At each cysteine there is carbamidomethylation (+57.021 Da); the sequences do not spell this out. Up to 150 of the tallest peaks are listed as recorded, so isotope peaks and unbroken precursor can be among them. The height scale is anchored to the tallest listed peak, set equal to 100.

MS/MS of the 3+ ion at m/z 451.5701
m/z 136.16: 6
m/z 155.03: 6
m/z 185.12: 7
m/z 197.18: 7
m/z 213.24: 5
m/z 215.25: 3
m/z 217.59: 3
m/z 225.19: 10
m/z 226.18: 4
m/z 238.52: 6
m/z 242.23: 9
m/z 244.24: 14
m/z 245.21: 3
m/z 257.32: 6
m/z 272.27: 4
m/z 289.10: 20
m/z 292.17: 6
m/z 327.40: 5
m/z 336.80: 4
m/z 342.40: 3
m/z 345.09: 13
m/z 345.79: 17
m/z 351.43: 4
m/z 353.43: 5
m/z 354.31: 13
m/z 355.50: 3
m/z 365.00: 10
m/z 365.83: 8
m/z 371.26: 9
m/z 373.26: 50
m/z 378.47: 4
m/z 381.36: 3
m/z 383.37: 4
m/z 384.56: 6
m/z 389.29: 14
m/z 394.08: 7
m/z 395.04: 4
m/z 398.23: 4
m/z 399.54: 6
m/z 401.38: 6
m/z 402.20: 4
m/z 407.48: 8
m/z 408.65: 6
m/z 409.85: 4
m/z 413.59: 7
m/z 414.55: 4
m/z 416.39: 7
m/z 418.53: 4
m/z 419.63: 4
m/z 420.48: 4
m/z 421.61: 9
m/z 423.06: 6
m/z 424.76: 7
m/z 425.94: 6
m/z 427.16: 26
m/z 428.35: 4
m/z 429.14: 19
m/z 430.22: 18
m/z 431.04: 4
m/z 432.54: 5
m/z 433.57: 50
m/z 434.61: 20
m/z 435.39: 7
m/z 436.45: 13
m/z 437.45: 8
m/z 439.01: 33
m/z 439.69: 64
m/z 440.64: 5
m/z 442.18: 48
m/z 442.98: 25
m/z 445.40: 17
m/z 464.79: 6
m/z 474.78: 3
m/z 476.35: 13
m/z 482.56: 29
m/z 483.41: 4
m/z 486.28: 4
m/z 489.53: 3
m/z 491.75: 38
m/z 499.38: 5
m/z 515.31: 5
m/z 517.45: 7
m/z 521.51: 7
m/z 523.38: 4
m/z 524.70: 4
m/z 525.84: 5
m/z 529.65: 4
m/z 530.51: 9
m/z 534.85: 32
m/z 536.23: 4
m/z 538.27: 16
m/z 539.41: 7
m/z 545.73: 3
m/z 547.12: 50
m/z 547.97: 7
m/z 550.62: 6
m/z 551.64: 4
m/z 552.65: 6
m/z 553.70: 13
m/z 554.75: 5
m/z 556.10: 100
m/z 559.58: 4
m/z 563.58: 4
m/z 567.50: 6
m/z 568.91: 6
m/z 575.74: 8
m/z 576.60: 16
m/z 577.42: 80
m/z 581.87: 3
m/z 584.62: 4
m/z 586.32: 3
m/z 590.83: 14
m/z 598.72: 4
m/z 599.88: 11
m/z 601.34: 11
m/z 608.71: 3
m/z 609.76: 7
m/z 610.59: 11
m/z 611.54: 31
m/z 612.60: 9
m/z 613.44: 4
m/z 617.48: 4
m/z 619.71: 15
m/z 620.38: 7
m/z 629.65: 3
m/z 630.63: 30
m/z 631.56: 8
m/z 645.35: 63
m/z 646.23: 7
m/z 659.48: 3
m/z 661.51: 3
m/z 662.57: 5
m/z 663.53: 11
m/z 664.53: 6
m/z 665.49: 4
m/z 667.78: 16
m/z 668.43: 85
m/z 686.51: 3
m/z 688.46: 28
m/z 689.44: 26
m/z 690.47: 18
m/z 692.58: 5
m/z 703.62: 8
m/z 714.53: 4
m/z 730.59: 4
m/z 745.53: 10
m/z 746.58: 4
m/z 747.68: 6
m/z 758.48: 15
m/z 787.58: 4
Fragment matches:
* 292.17 = y2
* 389.29 = y3
* 476.35 = y4
* 577.42 = y5
* 289.10 = y5(2+)
* 345.79 = y6(2+)
* 427.16 = y7(2+)
* 491.75 = y8(2+)
* 556.10 = y9(2+)
* 242.23 = b2
* 439.69 = b7(2+)
* 599.88 = b10(2+)
* 371.26 = b3 or y3-18
* 136.16 = imm Y
Best candidate: QLEEYITSPHK[Label:13C(6)15N(2)] - high
Mass error: +1.6 ppm
Bonds covered: 9 of 10
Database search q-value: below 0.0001
Protein's organism: Staphylococcus aureus
Stretches of unproven order: Q1-L2

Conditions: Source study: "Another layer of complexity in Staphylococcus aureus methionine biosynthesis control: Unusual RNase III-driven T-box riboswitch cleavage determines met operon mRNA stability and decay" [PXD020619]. Sample species: Staphylococcus aureus subsp. aureus str. Newman. Peptides were produced with trypsin as the protease. The fragments were produced by CID. Fragment m/z values are accurate only to about 0.5.